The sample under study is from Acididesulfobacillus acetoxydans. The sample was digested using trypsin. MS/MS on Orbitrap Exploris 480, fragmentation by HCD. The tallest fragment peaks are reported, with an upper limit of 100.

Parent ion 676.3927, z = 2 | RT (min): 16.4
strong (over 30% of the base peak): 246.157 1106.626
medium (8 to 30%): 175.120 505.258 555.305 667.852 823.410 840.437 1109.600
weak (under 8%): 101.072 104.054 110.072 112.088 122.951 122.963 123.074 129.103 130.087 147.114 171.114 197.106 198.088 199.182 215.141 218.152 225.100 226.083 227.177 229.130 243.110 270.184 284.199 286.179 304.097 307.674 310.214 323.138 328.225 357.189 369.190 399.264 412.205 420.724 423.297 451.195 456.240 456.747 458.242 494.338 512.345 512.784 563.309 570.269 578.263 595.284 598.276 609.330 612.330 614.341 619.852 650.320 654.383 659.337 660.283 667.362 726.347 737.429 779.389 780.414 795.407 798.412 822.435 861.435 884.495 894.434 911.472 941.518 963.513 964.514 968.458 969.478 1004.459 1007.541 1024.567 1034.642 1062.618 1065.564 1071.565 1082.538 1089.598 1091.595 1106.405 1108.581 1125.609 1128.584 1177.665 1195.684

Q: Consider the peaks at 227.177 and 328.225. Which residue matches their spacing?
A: Peak-to-peak difference 101.048; matches threonine (T), residue mass 101.048.

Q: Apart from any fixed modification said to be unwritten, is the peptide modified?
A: No modifications to list.

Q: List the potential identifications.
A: ILTLAPERPDAR (99%)

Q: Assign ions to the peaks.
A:
ion	m/z
y1	175.120
y2	246.157
y4	458.242
y5	614.341
y7	840.437
y7^2+	420.724
y8	911.472
y8^2+	456.240
y9	1024.567
y9^2+	512.784
y10	1125.609
y10^2+	563.309
y11^2+	619.852
b2	227.177
b3	328.225
b5	512.345
b10	1106.626
b11	1177.665
y2-17	229.130
y7-18	822.435
y7-17	823.410
y7-17^2+	412.205
y9-17	1007.541
y10-17	1108.581
b3-18	310.214
b4-18	423.297
b5-18	494.338
b10-17	1089.598
a2	199.182
int. LT	215.141
int. TLA	286.179
int. RPD	369.190
int. LTLA	399.264
int. PERPD	595.284
Imm-R-17	112.088
Looks chimeric with: QNPAGFKYDLAK [z=2] - y1 147.114, y2 218.152, b2 243.110, y5 609.330, y6 737.429, y7 884.495, y8 941.518, y10 1109.600